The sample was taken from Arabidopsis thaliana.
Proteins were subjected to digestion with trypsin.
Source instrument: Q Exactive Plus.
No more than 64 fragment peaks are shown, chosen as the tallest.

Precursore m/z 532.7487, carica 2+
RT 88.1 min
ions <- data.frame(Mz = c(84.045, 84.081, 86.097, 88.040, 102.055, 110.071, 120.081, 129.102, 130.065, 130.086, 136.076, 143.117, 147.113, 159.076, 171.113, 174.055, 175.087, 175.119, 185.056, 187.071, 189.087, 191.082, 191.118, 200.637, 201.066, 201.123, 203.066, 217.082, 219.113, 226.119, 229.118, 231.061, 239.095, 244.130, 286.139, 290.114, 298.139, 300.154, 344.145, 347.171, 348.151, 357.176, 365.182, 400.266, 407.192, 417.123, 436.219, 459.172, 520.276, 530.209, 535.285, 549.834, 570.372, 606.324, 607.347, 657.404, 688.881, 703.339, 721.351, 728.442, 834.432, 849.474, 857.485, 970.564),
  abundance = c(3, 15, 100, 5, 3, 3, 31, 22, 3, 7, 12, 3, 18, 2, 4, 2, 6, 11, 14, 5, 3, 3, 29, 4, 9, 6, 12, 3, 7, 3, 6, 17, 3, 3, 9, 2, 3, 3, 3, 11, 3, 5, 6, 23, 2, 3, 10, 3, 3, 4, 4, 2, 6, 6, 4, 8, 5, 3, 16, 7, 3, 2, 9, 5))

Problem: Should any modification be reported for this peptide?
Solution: Yes, the peptide bears dioxidation on W8.

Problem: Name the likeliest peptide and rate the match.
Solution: DDIDAVAW[Dioxidation]K
Estimated confidence: 0.90

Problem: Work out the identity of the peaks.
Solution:
- imm. K-NH3, 84.081
- imm. L/I, 86.097
- a1, 88.040
- y1-H2O, 129.102
- y1-NH3, 130.086
- y1, 147.113
- a2, 203.066
- b2, 231.061
- internal-DAV, 286.139
- internal-IDA, 300.154
- b3, 344.145
- y2-H2O, 347.171
- y2-NH3, 348.151
- internal-DAVA, 357.176
- y2, 365.182
- y3, 436.219
- b4, 459.172
- b5, 530.209
- y4, 535.285
- y5, 606.324
- y6-H2O, 703.339
- y6, 721.351
- y7, 834.432

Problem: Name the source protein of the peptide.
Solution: Phragmoplastin DRP1C (DRP1C, Q8LF21), residues 606 to 614.

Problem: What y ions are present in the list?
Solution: y1, y2, y3, y4, y5, y6 and y7.

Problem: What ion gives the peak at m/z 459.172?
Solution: m/z 459.172, ion b4, the first 4 residues (DDID), charge 1+.